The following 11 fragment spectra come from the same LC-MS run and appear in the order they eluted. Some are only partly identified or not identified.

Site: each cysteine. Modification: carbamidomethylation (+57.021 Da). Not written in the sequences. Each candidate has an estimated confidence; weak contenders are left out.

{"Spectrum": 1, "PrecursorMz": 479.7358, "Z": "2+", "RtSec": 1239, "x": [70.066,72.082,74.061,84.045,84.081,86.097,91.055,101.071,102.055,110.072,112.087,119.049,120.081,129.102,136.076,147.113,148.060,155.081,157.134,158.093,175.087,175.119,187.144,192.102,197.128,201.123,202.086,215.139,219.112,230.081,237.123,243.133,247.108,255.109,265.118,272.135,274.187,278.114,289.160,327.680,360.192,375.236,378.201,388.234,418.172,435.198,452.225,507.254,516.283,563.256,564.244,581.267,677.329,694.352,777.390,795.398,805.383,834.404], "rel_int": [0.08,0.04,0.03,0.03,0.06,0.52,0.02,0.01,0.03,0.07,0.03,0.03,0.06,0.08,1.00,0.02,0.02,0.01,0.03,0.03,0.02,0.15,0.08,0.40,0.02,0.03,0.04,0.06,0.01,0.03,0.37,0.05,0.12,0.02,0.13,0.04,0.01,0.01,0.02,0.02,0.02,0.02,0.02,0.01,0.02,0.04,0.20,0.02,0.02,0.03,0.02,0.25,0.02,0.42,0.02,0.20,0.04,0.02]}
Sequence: YTLEYNR [high, 99%]
Monoisotopic mass: 957.4556 Da
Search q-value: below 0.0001
Protein match: ATP synthase gamma chain (atpG, B8H5I1)
Interpreted peaks:
T immonium 74.061
E-H2O immonium 84.045
L/I immonium 86.097
E immonium 102.055
R-NH3 immonium 112.087
Y immonium 136.076
y1-NH3 158.093
y1 175.119
int. TL-CO 187.144
int. TL-H2O 197.128
int. TL 215.139
a2 237.123
int. LE 243.133
b2-H2O 247.108
b2 265.118
y2-NH3 272.135
int. YN 278.114
y2 289.160
b3-H2O 360.192
b3 378.201
y3-NH3 435.198
y3 452.225
y4-H2O 563.256
y4-NH3 564.244
y4 581.267
y5-NH3 677.329
y5 694.352
y6-H2O 777.390
y6 795.398

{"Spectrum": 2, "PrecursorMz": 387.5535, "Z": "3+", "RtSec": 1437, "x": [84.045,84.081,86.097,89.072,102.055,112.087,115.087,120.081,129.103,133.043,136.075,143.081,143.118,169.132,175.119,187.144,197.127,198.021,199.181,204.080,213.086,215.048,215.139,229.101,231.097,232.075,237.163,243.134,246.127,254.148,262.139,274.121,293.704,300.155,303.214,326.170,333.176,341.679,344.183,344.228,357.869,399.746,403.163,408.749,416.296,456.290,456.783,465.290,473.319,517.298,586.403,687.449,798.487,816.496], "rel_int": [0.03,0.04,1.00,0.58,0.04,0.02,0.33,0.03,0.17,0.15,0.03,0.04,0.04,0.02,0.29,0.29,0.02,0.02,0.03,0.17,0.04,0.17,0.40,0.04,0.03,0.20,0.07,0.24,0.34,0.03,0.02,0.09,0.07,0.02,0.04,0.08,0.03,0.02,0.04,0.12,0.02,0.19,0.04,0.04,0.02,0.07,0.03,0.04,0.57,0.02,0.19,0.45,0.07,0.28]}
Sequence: ACLETIGLKR [high, 99%]
Monoisotopic mass: 1159.6383 Da
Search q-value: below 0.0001
Protein match: 6,7-dimethyl-8-ribityllumazine synthase 2 (ribH2, Q9A8J4)
Interpreted peaks:
E-H2O immonium 84.045
K-NH3 immonium 84.081
L/I immonium 86.097
E immonium 102.055
R-NH3 immonium 112.087
C(cam) immonium 133.043
y1 175.119
int. TI-CO 187.144
int. TI-H2O 197.127
a2 204.080
int. ET-H2O 213.086
int. TI 215.139
int. ET 231.097
b2 232.075
y4^2+ 237.163
int. LE 243.134
int. CL-CO 246.127
int. CL 274.121
y5^2+ 293.704
y2 303.214
int. LET-H2O 326.170
int. LET 344.183
y6^2+ 344.228
y7-H2O^2+ 399.746
int. CLE 403.163
y7^2+ 408.749
y3 416.296
y4-NH3 456.290
y8-NH3^2+ 456.783
y8^2+ 465.290
y4 473.319
y5 586.403
y6 687.449
y7-H2O 798.487
y7 816.496

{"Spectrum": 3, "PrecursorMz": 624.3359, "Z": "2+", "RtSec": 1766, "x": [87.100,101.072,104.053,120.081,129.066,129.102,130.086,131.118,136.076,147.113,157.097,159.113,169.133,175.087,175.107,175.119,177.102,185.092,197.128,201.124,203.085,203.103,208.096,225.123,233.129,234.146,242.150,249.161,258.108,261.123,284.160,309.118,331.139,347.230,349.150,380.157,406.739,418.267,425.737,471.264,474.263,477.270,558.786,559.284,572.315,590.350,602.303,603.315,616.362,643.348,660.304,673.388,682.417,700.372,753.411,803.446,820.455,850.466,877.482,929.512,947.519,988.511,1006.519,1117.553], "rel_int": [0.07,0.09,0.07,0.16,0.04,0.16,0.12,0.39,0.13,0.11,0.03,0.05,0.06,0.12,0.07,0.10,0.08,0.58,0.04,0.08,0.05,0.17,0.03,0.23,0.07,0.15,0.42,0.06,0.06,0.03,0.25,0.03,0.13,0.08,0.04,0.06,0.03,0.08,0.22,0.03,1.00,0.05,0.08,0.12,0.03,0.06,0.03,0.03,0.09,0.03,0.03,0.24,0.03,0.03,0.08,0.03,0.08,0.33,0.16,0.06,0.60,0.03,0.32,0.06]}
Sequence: IQEGFGPTAISK [high, 99%]
Monoisotopic mass: 1246.6558 Da
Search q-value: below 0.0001
Protein match: JmjC domain-containing protein (CCNA_02359, A0A0H3CBW1)
Interpreted peaks:
Q immonium 101.072
F immonium 120.081
y1-H2O 129.102
y1-NH3 130.086
y1 147.113
b2-NH3 225.123
y2 234.146
b2 242.150
y3 347.230
y4 418.267
y11-H2O^2+ 558.786
y11-NH3^2+ 559.284
y6 616.362
y7 673.388
y8 820.455
y9 877.482
y10-H2O 988.511
y10 1006.519
y11-NH3 1117.553
Another precursor seems to contribute: TTVPPYITAGTK/2 at m/z 624.85, with b2 203.103, y5 477.270, y6 590.350, y7 753.411, y8 850.466, y9 947.519

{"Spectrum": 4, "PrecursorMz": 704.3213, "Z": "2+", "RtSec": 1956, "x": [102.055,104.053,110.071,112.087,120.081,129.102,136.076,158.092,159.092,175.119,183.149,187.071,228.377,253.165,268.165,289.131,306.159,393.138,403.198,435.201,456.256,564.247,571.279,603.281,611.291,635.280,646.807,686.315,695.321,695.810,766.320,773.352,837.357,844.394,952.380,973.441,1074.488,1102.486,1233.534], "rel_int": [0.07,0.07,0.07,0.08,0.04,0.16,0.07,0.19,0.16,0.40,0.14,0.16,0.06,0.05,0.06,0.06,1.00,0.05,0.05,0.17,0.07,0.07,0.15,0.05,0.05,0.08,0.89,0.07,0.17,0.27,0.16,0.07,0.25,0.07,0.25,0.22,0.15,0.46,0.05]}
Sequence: DALRDAMAEEMR [high, 99%]
Monoisotopic mass: 1406.6282 Da
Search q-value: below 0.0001
Protein match: Pyruvate dehydrogenase E1 component subunit beta (CCNA_01800, A0A0H3C950)
Interpreted peaks:
E immonium 102.055
M immonium 104.053
R-NH3 immonium 112.087
y1-NH3 158.092
y1 175.119
b2 187.071
y2-NH3 289.131
y2 306.159
y3 435.201
b4 456.256
y4 564.247
b5 571.279
y10^2+ 611.291
y5 635.280
y11^2+ 646.807
precursor-H2O^2+ 695.321
precursor-NH3^2+ 695.810
y6 766.320
b7 773.352
y7 837.357
b8 844.394
y8 952.380
b9 973.441
a10 1074.488
b10 1102.486
b11 1233.534

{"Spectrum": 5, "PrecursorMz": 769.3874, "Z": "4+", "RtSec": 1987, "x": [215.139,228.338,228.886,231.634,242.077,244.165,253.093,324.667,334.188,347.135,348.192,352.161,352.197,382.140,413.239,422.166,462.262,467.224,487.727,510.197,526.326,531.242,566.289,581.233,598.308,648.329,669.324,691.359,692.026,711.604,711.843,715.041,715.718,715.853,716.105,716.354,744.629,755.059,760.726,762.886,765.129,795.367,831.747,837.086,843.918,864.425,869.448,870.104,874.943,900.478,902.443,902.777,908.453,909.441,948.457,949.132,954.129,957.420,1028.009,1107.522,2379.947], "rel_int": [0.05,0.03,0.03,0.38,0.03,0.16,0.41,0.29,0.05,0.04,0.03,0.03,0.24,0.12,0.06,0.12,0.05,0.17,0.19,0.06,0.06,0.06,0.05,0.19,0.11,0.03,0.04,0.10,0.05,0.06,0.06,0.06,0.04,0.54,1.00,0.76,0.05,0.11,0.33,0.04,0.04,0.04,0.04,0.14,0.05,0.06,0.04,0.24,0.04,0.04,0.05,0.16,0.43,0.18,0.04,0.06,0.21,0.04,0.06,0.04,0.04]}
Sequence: TLHDVNDHAPARPLSLYISPNDADMRR [fairly high, 90%]
Monoisotopic mass: 3073.5152 Da
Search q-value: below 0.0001
Protein match: MA superfamily peptidase (CCNA_01122, A0A0H3C6I6)
Interpreted peaks:
b2 215.139
y3^2+ 231.634
int. HD 253.093
y5^2+ 324.667
b3-H2O 334.188
int. HDV 352.161
b3 352.197
y3 462.262
b4 467.224
y8^2+ 487.727
y9^2+ 531.242
b5 566.289
y5 648.329
y11^2+ 669.324
y18^3+ 691.359
y19^3+ 715.041
y25^4+ 715.853
y25^4+ isotope 716.105
y25^4+ 2nd isotope 716.354
y20^3+ 760.726
precursor-NH3^4+ 765.129
b7 795.367
y22^3+ 837.086
b16^2+ 869.448
y23^3+ 870.104
y24^3+ 908.453
y25^3+ 954.129
y8-NH3 957.420
y18-NH3^2+ 1028.009

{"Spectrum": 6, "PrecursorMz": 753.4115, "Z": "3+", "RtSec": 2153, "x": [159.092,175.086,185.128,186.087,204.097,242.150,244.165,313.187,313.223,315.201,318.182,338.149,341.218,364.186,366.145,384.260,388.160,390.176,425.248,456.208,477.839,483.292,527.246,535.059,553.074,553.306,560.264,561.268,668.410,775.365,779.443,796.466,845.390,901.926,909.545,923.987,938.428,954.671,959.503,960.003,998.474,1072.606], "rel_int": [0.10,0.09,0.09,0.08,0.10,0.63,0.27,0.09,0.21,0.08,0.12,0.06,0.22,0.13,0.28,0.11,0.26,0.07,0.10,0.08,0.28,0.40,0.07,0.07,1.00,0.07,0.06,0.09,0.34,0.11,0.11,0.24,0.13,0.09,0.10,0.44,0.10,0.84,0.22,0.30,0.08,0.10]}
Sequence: AGLVAPDDKTFAYIQGKPAAPK [fairly high, 90%]
Monoisotopic mass: 2257.2107 Da
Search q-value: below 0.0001
Protein match: 3-isopropylmalate dehydratase large subunit (leuC, B8GY66)
Interpreted peaks:
b3 242.150
y2 244.165
a4 313.223
y3 315.201
b4 341.218
int. PDDK 456.208
y5 483.292
y7 668.410
y8-NH3 779.443
y8 796.466
y9 909.545
y17^2+ 923.987
y18^2+ 959.503
y18^2+ isotope 960.003
y10 1072.606

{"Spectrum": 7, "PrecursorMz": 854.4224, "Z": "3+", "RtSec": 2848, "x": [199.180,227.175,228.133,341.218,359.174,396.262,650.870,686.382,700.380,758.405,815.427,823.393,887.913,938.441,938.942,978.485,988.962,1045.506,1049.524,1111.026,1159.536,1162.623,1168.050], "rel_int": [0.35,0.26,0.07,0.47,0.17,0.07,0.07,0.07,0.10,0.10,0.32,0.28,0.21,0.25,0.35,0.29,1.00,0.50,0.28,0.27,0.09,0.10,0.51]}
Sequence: ILNMLTTETYTAYREETVQER [fairly high, 90%]
Monoisotopic mass: 2560.2479 Da
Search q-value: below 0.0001
Protein match: Holdfast attachment protein (hfaE, A0A0H3C9U6)
Interpreted peaks:
a2 199.180
b2 227.175
int. LN 228.133
b3 341.218
int. LNM 359.174
y13^2+ 823.393
y14^2+ 887.913
y15^2+ 938.441
y15^2+ isotope 938.942
y16^2+ 988.962
y17^2+ 1045.506
y18^2+ 1111.026
y19-NH3^2+ 1159.536
y19^2+ 1168.050
Another precursor seems to contribute: LGDKGDKLFTGPVAIAYGPDAVSAAK/3 at m/z 854.46, with y8 758.405, y9 815.427, y10 978.485, y11 1049.524

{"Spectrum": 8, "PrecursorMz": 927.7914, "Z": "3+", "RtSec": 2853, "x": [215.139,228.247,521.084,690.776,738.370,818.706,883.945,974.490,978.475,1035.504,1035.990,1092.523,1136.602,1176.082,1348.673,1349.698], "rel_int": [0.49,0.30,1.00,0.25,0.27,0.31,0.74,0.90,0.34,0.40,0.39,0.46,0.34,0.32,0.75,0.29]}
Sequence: ITTDPAIDTSPSFSPDGTKIVFNSDR [low, 60%]
Interpreted peaks:
b2 215.139
y16^2+ 883.945
y19^2+ 1035.504
y10 1136.602
y22^2+ 1176.082
y12 1348.673

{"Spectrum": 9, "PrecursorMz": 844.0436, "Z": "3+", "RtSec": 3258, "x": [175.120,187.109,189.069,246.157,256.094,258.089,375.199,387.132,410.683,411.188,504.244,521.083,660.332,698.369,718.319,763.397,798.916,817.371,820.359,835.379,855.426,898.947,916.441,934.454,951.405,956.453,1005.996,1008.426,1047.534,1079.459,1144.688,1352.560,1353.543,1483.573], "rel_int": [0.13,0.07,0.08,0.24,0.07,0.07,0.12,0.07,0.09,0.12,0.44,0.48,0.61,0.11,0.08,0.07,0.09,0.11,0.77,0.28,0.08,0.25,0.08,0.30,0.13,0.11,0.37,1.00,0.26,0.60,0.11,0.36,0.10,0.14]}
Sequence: VAYTDDGLVIMGSEAGMCGVEEAR [high, 99%]
Monoisotopic mass: 2529.1186 Da
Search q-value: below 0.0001
Protein match: Glutamate synthase [NADPH] large chain (gltB, A0A0H3CDU5)
Interpreted peaks:
y1 175.120
int. MG 189.069
y2 246.157
y3 375.199
y7^2+ 410.683
y4 504.244
y6 660.332
b8-H2O 817.371
y7 820.359
b8 835.379
b9-H2O 916.441
b9 934.454
y8 951.405
y9 1008.426
b10 1047.534
y10 1079.459
y13 1352.560

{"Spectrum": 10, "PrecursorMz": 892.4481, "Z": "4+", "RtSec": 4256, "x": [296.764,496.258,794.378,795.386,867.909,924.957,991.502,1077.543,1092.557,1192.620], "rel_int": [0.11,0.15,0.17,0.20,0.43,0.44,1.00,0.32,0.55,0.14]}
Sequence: HIQKEELATFTECFIVGTAAEVTPVSEVGEFK [low, 60%]
Interpreted peaks:
y9^2+ 496.258
b13^2+ 794.378
y7 795.386
b14^2+ 867.909
y9 991.502
y10 1092.557

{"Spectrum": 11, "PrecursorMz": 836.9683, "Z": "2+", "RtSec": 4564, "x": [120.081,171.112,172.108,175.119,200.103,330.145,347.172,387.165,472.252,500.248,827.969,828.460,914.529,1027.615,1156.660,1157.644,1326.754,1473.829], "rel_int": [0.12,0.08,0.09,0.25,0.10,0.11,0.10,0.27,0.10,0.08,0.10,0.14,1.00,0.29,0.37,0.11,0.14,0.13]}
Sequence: QAFGLELPTLSILDR [fairly high, 90%]
Monoisotopic mass: 1671.9196 Da
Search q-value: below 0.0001
Protein match: Uncharacterized protein (CCNA_02913, A0A0H3CDE9)
Interpreted peaks:
F immonium 120.081
int. GL 171.112
a2 172.108
y1 175.119
b2 200.103
b3-NH3 330.145
b3 347.172
b4-NH3 387.165
b5-NH3 500.248
precursor-H2O^2+ 827.969
precursor-NH3^2+ 828.460
y8 914.529
y9 1027.615
y10 1156.660
y12 1326.754
y13 1473.829

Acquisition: Organism: Caulobacter vibrioides. Sample conditions: strain: NA1000 derivative; material: cells; extract: anti-FLAG co-immunoprecipitation after formaldehyde crosslinking. Digestion of the proteins employed trypsin. Instrument used: Q Exactive Plus. Fragmentation used: HCD.